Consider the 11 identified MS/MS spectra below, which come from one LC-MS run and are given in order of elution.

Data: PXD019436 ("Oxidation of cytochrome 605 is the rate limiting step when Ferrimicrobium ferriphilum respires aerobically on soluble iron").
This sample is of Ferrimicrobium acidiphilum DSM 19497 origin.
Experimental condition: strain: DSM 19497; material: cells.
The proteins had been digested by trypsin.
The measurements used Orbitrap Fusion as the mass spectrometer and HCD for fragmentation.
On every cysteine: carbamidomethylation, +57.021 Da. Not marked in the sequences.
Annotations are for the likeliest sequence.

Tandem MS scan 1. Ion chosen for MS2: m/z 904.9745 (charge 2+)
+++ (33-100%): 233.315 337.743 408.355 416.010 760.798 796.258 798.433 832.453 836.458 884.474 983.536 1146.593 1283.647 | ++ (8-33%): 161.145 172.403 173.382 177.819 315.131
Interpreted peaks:
884.474  y9
983.536  y10
1146.593  y11
1283.647  y12
798.433  y15²⁺
Top candidate: VNAQLHYVGGAPEVAQR [90%]
Calculated monoisotopic mass: 1807.9329 Da | Share of listed intensity explained: 44% | Bonds covered: 5 of 16 | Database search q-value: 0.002 | Protein match: Iron-sulfur cluster carrier protein (minD, A0A0D8FSW5) | Precursor neutral mass: 1807.934 Da

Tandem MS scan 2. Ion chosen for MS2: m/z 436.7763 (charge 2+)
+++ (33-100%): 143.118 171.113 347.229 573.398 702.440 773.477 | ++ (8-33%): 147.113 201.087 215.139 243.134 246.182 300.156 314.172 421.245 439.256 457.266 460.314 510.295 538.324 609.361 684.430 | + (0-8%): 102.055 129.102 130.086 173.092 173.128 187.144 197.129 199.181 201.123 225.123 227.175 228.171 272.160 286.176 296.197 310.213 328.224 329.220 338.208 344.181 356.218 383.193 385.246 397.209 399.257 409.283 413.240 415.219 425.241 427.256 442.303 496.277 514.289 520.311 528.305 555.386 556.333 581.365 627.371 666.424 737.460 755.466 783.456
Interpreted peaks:
147.113  y1
246.182  y2
347.229  y3
460.314  y4
573.398  y5
702.440  y6
773.477  y7
171.113  b2
300.156  b3
413.240  b4
627.371  b6
129.102  y1-H2O
130.086  y1-NH3
228.171  y2-H2O
329.220  y3-H2O
442.303  y4-H2O
555.386  y5-H2O
684.430  y6-H2O
755.466  y7-H2O
609.361  b6-H2O
143.118  a2
272.160  a3
385.246  a4
173.092  AE-CO internal
173.128  TV-CO internal
187.144  LT-CO internal
197.129  LT-H2O internal
199.181  IL-CO internal
201.087  AE internal
201.123  TV internal
215.139  LT internal
225.123  EI-H2O internal
227.175  IL internal
243.134  EI internal
310.213  ILT-H2O internal
314.172  AEI internal
328.224  ILT internal
338.208  EIL-H2O internal
356.218  EIL internal
427.256  AEIL internal
457.266  EILT internal
102.055  Imm-E
Top candidate: VAEILTVK [99%]
Calculated monoisotopic mass: 871.5379 Da | Share of listed intensity explained: 87% | Bonds covered: 7 of 7 | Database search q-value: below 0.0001 | Protein match: aconitate hydratase (acoA3, A0A0D8FRU2) | Precursor neutral mass: 871.538 Da

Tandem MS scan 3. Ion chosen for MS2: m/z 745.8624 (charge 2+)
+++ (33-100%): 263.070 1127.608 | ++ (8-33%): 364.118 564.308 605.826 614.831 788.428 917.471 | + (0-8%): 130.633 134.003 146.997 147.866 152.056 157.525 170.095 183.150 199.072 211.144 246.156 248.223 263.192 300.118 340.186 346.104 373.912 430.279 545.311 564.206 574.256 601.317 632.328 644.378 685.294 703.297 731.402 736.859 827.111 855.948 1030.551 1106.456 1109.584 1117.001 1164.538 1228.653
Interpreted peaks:
246.156  y2
430.279  y4
545.311  y5
644.378  y6
731.402  y7
788.428  y8
917.471  y9
1030.551  y10
1127.608  y11
564.308  y11²⁺
1228.653  y12
614.831  y12²⁺
263.070  b2
364.118  b3
574.256  b5
703.297  b6
605.826  y12-H2O²⁺
199.072  b2-CH4SO
300.118  b3-CH4SO
346.104  b3-H2O
685.294  b6-H2O
736.859  prec-H2O²⁺
183.150  PI-CO internal
211.144  PI internal
340.186  PIE internal
Top candidate: M[Oxidation]DTPIEGSVDAIAR [99%]
Calculated monoisotopic mass: 1489.7083 Da | Share of listed intensity explained: 90% | Bonds covered: 10 of 13 | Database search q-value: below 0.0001 | Protein match: Putative hydrolase YutF (yutF, A0A0D8FXI2) | Precursor neutral mass: 1489.710 Da

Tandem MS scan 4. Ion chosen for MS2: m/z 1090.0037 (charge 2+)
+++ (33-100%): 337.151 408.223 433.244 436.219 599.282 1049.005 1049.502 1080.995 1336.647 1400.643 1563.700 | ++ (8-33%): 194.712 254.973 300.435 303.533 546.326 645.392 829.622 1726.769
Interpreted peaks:
433.244  y4
546.326  y5
645.392  y6
1400.643  y13
1563.700  y14
1726.769  y15
1336.647  y13-CH4SO
337.151  b3-NH3
436.219  b4-NH3
599.282  b5-NH3
1080.995  prec-H2O²⁺
Top candidate: QPQVYYGEDM[Oxidation]SGYVIANTK [90%]
Calculated monoisotopic mass: 2177.9939 Da | Share of listed intensity explained: 68% | Bonds covered: 6 of 18 | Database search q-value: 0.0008 | Protein match: Uncharacterized protein (FEAC_18960, A0A0D8FVY4) | Precursor neutral mass: 2177.993 Da

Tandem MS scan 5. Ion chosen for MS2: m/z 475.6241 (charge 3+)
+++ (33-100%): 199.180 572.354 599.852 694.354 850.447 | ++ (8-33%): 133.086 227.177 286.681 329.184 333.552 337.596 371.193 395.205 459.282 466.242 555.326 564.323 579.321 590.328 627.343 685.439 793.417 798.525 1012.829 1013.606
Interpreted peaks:
572.354  y5
286.681  y5²⁺
685.439  y6
798.525  y7
1013.606  y9
564.323  y10²⁺
599.852  y11²⁺
227.177  b2
627.343  b6
555.326  y5-NH3
199.180  a2
329.184  SQL internal
Top candidate: LLANSQLLPATKR [99%]
Calculated monoisotopic mass: 1423.8511 Da | Share of listed intensity explained: 53% | Bonds covered: 6 of 12 | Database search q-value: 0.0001 | Protein match: Benzoate--CoA ligase (bclA, A0A0D8FXU4) | Precursor neutral mass: 1423.850 Da

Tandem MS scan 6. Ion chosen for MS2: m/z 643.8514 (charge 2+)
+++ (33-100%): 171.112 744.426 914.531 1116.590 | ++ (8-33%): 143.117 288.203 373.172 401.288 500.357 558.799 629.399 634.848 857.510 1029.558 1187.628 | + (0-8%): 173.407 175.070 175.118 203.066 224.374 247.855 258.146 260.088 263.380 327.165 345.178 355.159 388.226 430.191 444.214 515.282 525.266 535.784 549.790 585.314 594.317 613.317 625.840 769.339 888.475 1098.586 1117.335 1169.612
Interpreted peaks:
175.118  y1
288.203  y2
401.288  y3
500.357  y4
629.399  y5
744.426  y6
857.510  y7
914.531  y8
1029.558  y9
515.282  y9²⁺
1116.590  y10
558.799  y10²⁺
1187.628  y11
594.317  y11²⁺
171.112  b2
258.146  b3
373.172  b4
430.191  b5
1098.586  y10-H2O
549.790  y10-H2O²⁺
1169.612  y11-H2O
585.314  y11-H2O²⁺
355.159  b4-H2O
525.266  b6-H2O
769.339  b8-H2O
143.117  a2
345.178  a4
634.848  prec-H2O²⁺
175.070  SD-CO internal
203.066  SD internal
260.088  SDG internal
Top candidate: VASDGIDEVLLR [99%]
Calculated monoisotopic mass: 1285.6878 Da | Share of listed intensity explained: 94% | Bonds covered: 11 of 11 | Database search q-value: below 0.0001 | Protein match: VOC domain-containing protein (FEAC_16490, A0A0D8FUD0) | Precursor neutral mass: 1285.688 Da

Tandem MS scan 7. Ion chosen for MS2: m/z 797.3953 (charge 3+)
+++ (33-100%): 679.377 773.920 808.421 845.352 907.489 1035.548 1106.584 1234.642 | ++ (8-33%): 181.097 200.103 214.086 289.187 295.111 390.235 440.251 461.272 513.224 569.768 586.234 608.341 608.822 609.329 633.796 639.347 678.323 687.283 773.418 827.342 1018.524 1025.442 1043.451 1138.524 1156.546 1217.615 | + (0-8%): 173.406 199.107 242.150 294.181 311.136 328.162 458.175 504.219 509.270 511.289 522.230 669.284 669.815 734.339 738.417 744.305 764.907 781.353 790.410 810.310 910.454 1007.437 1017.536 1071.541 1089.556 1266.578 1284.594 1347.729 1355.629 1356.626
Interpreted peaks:
289.187  y3
390.235  y4
461.272  y5
608.341  y6
679.377  y7
808.421  y8
907.489  y9
1035.548  y10
1106.584  y11
1234.642  y12
1347.729  y13
773.418  y15²⁺
295.111  b2
458.175  b3
586.234  b4
687.283  b5
744.305  b6
845.352  b7
1043.451  b9
1284.594  b11
1355.629  b12
790.410  y8-H2O
1017.536  y10-H2O
1018.524  y10-NH3
509.270  y10-H2O²⁺
1089.556  y11-NH3
1217.615  y12-NH3
608.822  y12-H2O²⁺
764.907  y15-NH3²⁺
781.353  b7-CH4SO
827.342  b7-H2O
1025.442  b9-H2O
1138.524  b10-H2O
1266.578  b11-H2O
181.097  TP-H2O internal
199.107  TP internal
200.103  QA internal
242.150  LQ internal
328.162  QAQ internal
440.251  PTLQ internal
511.289  PTLQA internal
639.347  PTLQAQ internal
609.329  y12-H2O²⁺ M+1
773.920  y15²⁺ M+1
1356.626  b12 M+1
Top candidate: FM[Oxidation]YQTGTPTLQAQVEAFATAAK [99%]
Calculated monoisotopic mass: 2389.1624 Da | Share of listed intensity explained: 86% | Bonds covered: 17 of 21 | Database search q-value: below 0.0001 | Protein match: Bacterial extracellular solute-binding protein (FEAC_02050, A0A0D8FX36) | Precursor neutral mass: 2389.164 Da

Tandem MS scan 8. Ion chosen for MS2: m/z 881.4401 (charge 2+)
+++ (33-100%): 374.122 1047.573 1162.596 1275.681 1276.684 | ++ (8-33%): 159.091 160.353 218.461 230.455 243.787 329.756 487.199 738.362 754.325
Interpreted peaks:
738.362  y6
1047.573  y9
1162.596  y10
1275.681  y11
374.122  b3
487.199  b4
1276.684  y11 M+1
Top candidate: EDEIIDPVIVDFMAR [90%]
Calculated monoisotopic mass: 1760.8655 Da | Share of listed intensity explained: 68% | Bonds covered: 5 of 14 | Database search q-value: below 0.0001 | Protein match: YecA family protein (FEAC_00450, A0A0D8FXV6) | Precursor neutral mass: 1760.866 Da

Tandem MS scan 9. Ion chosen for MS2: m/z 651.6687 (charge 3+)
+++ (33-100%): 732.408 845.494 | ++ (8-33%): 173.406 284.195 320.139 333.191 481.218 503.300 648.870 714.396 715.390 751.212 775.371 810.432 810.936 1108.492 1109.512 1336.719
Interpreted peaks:
333.191  y2
503.300  y4
732.408  y7
845.494  y8
1336.719  y13
810.432  y15²⁺
1108.492  b10
714.396  y7-H2O
715.390  y7-NH3
810.936  y15²⁺ M+1
Top candidate: GEFPWASSFVLGTAGLWK [90%]
Calculated monoisotopic mass: 1951.9832 Da | Share of listed intensity explained: 73% | Bonds covered: 6 of 17 | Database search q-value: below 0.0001 | Protein match: Putative NADP-dependent oxidoreductase YfmJ (yfmJ, A0A0D8FYT8) | Precursor neutral mass: 1951.984 Da

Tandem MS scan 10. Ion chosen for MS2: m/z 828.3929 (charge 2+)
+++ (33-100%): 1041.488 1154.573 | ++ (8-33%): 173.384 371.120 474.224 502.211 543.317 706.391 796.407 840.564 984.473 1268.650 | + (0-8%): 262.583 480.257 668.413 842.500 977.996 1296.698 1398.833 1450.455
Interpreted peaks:
796.407  y6
984.473  y8
1041.488  y9
1154.573  y10
502.211  b5
371.120  b4-H2O
474.224  a5
Top candidate: EGDSLLGGMMFTLER [90%]
Calculated monoisotopic mass: 1654.7695 Da | Share of listed intensity explained: 66% | Bonds covered: 4 of 14 | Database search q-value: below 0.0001 | Protein match: N-acetyltransferase domain-containing protein (FEAC_24580, A0A0D8FUA4) | Precursor neutral mass: 1654.771 Da

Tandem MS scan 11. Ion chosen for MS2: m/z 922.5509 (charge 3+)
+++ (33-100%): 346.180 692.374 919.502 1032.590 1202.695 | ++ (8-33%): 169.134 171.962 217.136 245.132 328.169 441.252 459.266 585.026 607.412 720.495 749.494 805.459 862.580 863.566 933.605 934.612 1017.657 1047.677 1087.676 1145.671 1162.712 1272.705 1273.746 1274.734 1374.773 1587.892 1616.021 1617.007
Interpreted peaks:
692.374  y6
805.459  y7
919.502  y8
1032.590  y9
1145.671  y10
1202.695  y11
1374.773  y13
1587.892  y16
245.132  b2
346.180  b3
459.266  b4
328.169  b3-H2O
441.252  b4-H2O
1047.677  b10-H2O
217.136  a2
Top candidate: IMTIPLIVLAIAAATAGLLNLPYSGLR [90%]
Calculated monoisotopic mass: 2764.6289 Da | Share of listed intensity explained: 70% | Bonds covered: 11 of 26 | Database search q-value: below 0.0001 | Protein match: NADH-quinone oxidoreductase subunit L (nuoL, A0A0D8FYQ5) | Precursor neutral mass: 2764.631 Da